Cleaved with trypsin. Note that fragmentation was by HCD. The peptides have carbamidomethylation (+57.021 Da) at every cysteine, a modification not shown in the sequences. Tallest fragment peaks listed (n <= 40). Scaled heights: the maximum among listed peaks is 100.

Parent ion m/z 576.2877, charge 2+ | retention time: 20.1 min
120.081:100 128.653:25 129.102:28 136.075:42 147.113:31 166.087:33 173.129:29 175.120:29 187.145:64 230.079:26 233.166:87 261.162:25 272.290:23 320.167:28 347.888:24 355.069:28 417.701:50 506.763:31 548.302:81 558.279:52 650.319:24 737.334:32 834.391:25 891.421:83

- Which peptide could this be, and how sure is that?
  LFGPSSSNNTK (99%)

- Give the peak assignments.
  Imm-F 120.081, y1-H2O 129.102, y1 147.113, a2 233.166, b2 261.162, y8^2 417.701, y6 650.319, y7 737.334, y8 834.391, y9 891.421